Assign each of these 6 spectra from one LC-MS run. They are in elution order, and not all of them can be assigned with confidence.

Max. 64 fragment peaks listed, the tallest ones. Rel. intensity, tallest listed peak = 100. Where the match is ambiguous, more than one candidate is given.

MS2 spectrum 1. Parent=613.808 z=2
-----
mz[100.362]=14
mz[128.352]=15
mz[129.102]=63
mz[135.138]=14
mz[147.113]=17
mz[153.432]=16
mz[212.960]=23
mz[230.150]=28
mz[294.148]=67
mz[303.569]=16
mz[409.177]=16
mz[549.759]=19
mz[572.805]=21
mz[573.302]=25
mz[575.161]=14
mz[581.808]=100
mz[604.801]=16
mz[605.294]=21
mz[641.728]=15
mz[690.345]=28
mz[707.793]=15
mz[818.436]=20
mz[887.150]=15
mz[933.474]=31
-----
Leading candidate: KGEEFVKN[Deamidated]M[Oxidation]K
Confidence: very high, 99%
Lower-ranked matches: none
Formula: C53H87N13O18S
Marked peaks: 581.808 -> prec-CH4SO 2+, 294.148 -> y2, 129.102 -> y1-H2O, 933.474 -> b8, 230.150 -> y2-CH4SO, 690.345 -> b6, 605.294 -> prec-NH3 2+, 818.436 -> b7, 549.759 -> y9 2+, 147.113 -> y1, 604.801 -> prec-H2O 2+, 409.177 -> y3

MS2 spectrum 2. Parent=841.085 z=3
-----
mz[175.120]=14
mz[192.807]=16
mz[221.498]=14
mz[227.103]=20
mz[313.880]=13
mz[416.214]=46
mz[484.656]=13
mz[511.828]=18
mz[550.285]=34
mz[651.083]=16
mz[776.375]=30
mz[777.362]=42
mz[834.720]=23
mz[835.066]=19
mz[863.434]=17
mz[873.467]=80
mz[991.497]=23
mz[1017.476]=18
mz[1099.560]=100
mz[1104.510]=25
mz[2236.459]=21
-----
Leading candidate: KTLSASSSTQGTSANPEPLNSSLDK picked at isotope +1
Confidence: low, 55%
Lower-ranked matches: none
Marked peaks: 1099.560 -> y10, 873.467 -> y8, 550.285 -> y10 2+, 991.497 -> b10, 227.103 -> internal-PE, 835.066 -> prec-NH3 3+, 863.434 -> b9

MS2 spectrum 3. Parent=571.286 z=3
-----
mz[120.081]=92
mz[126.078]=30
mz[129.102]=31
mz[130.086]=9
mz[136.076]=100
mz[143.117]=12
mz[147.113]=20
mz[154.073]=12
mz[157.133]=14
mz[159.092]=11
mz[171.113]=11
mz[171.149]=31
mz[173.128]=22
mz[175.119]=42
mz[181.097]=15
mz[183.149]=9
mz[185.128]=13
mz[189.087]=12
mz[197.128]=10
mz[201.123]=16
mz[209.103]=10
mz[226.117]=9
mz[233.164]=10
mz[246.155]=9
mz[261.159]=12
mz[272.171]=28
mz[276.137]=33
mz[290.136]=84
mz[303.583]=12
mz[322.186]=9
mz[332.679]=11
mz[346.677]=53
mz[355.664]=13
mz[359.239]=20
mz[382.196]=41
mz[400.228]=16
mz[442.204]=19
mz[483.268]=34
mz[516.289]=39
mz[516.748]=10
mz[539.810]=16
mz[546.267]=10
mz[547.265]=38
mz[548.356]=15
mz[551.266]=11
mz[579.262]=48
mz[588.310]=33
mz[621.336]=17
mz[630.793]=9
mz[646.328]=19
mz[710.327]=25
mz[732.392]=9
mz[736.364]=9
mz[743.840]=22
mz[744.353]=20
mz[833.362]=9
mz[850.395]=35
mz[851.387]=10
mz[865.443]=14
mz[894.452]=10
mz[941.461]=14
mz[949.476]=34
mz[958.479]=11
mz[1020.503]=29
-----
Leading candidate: [Formyl]-RGEAHLAVNDFDLAR
Confidence: moderate, 80%
Lower-ranked matches: none
Marked peaks: 120.081 -> imm(F), 290.136 -> b5 2+, 346.677 -> b6 2+, 579.262 -> b5, 175.119 -> y1, 382.196 -> b7 2+, 850.395 -> y7, 949.476 -> y8, 1020.503 -> y9, 359.239 -> y3, 442.204 -> b4, 621.336 -> y5, 551.266 -> a5, 958.479 -> b9-H2O, 546.267 -> b10 2+, 736.364 -> y6, 322.186 -> internal-AHL, 246.155 -> y2

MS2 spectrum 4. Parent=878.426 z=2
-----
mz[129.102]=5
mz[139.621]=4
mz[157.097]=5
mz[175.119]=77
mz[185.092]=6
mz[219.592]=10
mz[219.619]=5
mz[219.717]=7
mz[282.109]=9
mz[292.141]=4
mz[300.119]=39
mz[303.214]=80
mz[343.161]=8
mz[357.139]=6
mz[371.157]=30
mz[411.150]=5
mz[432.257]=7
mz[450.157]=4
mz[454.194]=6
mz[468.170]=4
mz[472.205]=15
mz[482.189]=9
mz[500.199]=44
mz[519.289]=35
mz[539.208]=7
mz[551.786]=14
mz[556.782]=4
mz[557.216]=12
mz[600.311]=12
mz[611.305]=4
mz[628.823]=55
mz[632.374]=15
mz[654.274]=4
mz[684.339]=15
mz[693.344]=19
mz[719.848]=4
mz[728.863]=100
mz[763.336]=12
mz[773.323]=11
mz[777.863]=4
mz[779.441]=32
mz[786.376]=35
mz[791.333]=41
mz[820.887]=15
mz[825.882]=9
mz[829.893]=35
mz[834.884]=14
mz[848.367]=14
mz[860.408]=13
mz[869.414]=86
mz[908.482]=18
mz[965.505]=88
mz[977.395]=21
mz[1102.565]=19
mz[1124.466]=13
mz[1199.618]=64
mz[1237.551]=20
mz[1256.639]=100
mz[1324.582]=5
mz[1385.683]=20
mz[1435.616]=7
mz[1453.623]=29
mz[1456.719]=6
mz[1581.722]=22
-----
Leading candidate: PSDAEGPHGEFISEKR
Confidence: high, 90%
Lower-ranked matches: none
Formula: C75H114N22O27
Marked peaks: 728.863 -> y13 2+, 1256.639 -> y11, 965.505 -> y8, 869.414 -> prec-H2O 2+, 303.214 -> y2, 175.119 -> y1, 1199.618 -> y10, 628.823 -> y11 2+, 500.199 -> b5, 791.333 -> b8, 300.119 -> b3, 786.376 -> y14 2+, 829.893 -> y15 2+, 519.289 -> y4, 779.441 -> y6, 371.157 -> b4, 1453.623 -> b14, 1581.722 -> b15, 977.395 -> b10, 1237.551 -> b12, 1385.683 -> y12, 1102.565 -> y9, 693.344 -> y12 2+, 908.482 -> y7, 632.374 -> y5, 472.205 -> a5, 820.887 -> y15-H2O 2+, 684.339 -> y12-H2O 2+, 551.786 -> y9 2+, 1124.466 -> b11, 763.336 -> a8, 600.311 -> y10 2+, 557.216 -> b6, 773.323 -> b8-H2O, 282.109 -> b3-H2O, 482.189 -> b5-H2O, 343.161 -> a4, 1435.616 -> b14-H2O, 432.257 -> y3, 539.208 -> b6-H2O, 185.092 -> b2, 1456.719 -> y13, 1324.582 -> b13, 157.097 -> a2, 292.141 -> internal-GPH, 777.863 -> y14-NH3 2+, 654.274 -> b7

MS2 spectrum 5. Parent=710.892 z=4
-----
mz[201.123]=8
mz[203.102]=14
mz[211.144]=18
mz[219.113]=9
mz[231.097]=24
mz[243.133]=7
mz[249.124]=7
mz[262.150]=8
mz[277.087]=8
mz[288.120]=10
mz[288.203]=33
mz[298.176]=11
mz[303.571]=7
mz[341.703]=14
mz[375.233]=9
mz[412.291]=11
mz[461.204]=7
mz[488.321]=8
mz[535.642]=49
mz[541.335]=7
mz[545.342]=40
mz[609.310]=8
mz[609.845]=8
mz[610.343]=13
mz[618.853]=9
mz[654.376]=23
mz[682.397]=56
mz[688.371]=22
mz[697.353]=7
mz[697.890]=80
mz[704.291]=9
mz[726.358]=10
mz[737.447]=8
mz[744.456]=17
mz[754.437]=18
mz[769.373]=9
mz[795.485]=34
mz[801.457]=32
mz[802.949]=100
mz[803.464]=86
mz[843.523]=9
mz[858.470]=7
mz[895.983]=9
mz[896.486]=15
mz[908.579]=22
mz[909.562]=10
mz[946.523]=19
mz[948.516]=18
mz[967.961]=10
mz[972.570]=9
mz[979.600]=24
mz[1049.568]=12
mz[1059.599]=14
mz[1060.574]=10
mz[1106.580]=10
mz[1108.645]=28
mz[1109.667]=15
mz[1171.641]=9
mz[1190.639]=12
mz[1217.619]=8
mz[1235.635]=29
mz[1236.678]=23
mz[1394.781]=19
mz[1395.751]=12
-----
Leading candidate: KVALEM[Oxidation]LFTGEPISAQEALLHGLLSR picked at isotope +1
Confidence: very high, 99%
Lower-ranked matches: none
Formula: C127H211N33O38S
Marked peaks: 802.949 -> y15 2+, 697.890 -> y13 2+, 682.397 -> y6, 535.642 -> y15 3+, 545.342 -> y5, 795.485 -> y7, 801.457 -> b7, 1235.635 -> b11, 1108.645 -> y10, 979.600 -> y9, 654.376 -> y12 2+, 908.579 -> y8, 688.371 -> b6, 1394.781 -> y13, 946.523 -> y18 2+, 948.516 -> b8, 754.437 -> y14 2+, 211.144 -> b2-NH3, 896.486 -> y17 2+ M+1, 341.703 -> y6 2+, 610.343 -> y11-NH3 2+, 1049.568 -> b9, 298.176 -> internal-PIS, 412.291 -> b4, 288.120 -> internal-TGE, 1106.580 -> b10, 895.983 -> y17 2+, 618.853 -> y11 2+, 1171.641 -> b11-CH4SO, 375.233 -> y3, 262.150 -> y2, 1217.619 -> b11-H2O, 201.123 -> internal-IS, 609.845 -> y11-H2O 2+, 277.087 -> internal-EM[Oxidation], 609.310 -> b11-H2O 2+, 488.321 -> y4, 541.335 -> b5, 243.133 -> internal-LE, 249.124 -> internal-FT, 858.470 -> y16-H2O 2+, 461.204 -> internal-ALEM[Oxidation]

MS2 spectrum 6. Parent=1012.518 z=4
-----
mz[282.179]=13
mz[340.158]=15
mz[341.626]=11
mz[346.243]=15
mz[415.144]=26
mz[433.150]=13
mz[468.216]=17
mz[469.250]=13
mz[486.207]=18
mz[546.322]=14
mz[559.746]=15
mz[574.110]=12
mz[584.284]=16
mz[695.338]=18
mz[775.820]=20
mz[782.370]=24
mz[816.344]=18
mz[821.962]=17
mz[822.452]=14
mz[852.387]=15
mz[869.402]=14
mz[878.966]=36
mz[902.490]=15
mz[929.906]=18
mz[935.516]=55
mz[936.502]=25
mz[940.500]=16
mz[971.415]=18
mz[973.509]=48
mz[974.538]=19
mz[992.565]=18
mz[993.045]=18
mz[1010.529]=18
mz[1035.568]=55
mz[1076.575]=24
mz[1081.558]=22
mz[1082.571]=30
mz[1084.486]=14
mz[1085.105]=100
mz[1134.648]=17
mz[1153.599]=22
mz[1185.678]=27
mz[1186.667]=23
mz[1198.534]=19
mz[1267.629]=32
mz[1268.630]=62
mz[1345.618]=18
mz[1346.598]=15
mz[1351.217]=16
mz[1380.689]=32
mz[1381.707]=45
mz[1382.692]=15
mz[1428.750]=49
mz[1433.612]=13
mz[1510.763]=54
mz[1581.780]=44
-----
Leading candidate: NLPGGQQSSSQNFSEDTVVSILNTINEVIAENLEAAKK picked at isotope +2
Confidence: high, 90%
Lower-ranked matches: none
Formula: C172H282N48O64
Marked peaks: 1085.105 -> y20 2+, 935.516 -> y17 2+, 1035.568 -> y19 2+, 1428.750 -> y13, 973.509 -> y9, 878.966 -> y16 2+, 1185.678 -> y11, 782.370 -> b8, 1076.575 -> y20-NH3 2+, 1198.534 -> b12, 1345.618 -> b13, 695.338 -> b7, 468.216 -> internal-PGGQQ, 821.962 -> y15 2+, 1134.648 -> y21 2+, 340.158 -> internal-PGGQ, 902.490 -> y8, 852.387 -> b9-NH3, 346.243 -> y3, 1084.486 -> b11, 546.322 -> y5, 869.402 -> b9, 433.150 -> internal-SEDT

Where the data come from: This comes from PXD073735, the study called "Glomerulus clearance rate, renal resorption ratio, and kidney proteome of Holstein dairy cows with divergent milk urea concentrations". Source species: Bos taurus. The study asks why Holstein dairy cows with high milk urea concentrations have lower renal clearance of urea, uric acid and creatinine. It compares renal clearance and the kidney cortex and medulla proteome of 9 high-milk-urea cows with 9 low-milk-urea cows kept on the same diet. Experimental condition: strain: German Holstein; material: kidney cortex and medulla; medium: total mixed ration, 15% crude protein. Proteolytic enzyme: trypsin. Recorded on Q Exactive HF.